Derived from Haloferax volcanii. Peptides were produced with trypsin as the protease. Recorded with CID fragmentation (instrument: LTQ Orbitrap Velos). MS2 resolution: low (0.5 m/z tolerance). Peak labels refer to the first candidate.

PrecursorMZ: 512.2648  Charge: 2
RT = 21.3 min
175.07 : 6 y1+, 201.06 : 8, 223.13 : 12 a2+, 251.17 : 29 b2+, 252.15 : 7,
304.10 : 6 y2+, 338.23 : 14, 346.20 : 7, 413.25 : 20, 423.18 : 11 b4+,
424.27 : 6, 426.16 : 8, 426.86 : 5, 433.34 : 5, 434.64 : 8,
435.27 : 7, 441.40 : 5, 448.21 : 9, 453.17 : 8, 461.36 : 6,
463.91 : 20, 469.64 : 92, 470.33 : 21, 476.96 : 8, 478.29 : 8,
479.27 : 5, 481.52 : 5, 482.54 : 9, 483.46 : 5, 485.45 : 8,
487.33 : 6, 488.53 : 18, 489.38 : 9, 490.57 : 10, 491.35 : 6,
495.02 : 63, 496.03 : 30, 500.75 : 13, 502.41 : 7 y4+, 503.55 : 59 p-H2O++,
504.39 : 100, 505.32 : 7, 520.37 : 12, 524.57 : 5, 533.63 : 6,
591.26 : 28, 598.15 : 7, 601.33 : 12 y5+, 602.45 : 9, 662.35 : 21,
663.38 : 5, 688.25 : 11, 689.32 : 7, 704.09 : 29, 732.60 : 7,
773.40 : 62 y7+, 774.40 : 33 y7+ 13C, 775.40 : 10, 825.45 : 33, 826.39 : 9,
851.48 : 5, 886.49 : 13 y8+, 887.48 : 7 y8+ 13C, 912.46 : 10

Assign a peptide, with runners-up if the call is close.
HLGDVTPER
ID confidence: 0.99
Runners-up: -

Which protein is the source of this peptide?
DNA-directed RNA polymerase subunit Rpo7 (rpo7, A0A558GF16), residues 17 to 25.

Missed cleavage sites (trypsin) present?
Zero missed sites.

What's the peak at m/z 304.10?
The m/z 304.10 peak is y2+, meaning the last 2 residues (ER), charge 1+.

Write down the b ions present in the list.
b2 and b4.